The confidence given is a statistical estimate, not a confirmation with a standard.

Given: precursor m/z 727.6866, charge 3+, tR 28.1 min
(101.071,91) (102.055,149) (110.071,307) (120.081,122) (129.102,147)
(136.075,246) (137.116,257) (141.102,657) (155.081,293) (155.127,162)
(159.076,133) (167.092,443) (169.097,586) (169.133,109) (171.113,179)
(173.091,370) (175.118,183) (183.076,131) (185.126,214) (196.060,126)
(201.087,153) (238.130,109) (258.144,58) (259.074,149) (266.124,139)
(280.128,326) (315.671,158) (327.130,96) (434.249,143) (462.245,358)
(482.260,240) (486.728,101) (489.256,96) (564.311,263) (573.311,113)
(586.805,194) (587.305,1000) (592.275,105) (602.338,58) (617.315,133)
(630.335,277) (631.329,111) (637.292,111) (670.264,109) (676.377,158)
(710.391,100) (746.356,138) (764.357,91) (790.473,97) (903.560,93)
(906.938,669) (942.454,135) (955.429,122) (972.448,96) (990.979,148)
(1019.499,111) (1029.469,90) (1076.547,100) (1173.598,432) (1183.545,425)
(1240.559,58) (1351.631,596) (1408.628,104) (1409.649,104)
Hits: {"EAPAPVAH[Carbamidomethyl]PAPGGPEEQWQR": "70%", "anything else": "30%"}
Observed mass: 2180.038 Da
Fragment annotation: y1 +R 175.118, y3 +WQ 489.256, y4 +Q 617.315, y5 +E 746.356, y7 +PE 972.448, y7²⁺ 486.728, y8 +G 1029.469, y10 +PG 1183.545, y10²⁺ 592.275, y12 +PA 1351.631, y16²⁺ 906.938, y17²⁺ +A 942.454, y18²⁺ +P 990.979, b2 +EA 201.087, y7-NH3 955.429, y13-H2O²⁺ 764.357, b2-H2O 183.076, b3-H2O 280.128, a1 102.055, a2 173.091, internal PVAH[Carbamidomethyl] 462.245, internal PAPVAH[Carbamidomethyl] 630.335, immonium Q 101.071, immonium H 110.071

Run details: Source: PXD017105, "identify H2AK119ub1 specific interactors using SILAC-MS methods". The sample is from Homo sapiens. Recorded for this sample: strain: HEK293T; material: nuclear extract pull-down; extract: mononucleosome pull-down, in-gel digest; bait: H2AK119ub1 mononucleosome and unmodified H2A mononucleosome mixed. For digestion, trypsin was used. The peptide ions were fragmented by HCD; the mass spectrometer was Q Exactive.